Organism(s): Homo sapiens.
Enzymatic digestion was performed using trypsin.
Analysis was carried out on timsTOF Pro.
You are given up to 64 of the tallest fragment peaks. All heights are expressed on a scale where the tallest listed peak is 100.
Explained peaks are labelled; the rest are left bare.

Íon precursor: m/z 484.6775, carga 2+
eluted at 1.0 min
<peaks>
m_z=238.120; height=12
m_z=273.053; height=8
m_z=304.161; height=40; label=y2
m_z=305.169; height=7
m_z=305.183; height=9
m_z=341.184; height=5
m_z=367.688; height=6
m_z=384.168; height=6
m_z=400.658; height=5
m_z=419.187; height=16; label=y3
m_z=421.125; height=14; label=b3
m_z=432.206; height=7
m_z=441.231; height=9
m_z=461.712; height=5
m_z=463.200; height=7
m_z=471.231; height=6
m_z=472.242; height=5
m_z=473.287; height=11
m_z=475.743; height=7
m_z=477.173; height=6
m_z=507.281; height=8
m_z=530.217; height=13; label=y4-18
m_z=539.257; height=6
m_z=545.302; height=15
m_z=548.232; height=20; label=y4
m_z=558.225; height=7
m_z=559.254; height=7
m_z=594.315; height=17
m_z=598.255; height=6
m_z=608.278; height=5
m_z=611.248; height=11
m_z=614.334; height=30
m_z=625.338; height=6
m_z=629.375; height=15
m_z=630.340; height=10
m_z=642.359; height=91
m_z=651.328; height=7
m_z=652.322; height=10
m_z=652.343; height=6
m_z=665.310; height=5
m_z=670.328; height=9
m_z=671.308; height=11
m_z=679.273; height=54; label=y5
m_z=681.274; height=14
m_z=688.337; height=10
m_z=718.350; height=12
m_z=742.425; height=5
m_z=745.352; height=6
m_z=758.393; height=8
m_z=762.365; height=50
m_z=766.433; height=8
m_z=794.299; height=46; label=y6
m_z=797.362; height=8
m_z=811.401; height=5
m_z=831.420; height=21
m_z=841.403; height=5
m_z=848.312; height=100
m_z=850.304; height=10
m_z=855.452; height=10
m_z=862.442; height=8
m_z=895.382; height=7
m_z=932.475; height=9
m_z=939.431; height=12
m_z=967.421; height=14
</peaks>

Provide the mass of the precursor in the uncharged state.
By the relation M = (m/z − 1.00728) × 2, M is 967.340 Da.

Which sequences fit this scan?
C[Propionamide]DMEDER
Estimated confidence: 99%

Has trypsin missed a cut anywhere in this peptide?
No site was missed.

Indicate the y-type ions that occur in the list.
y2, y3, y4, y5 and y6.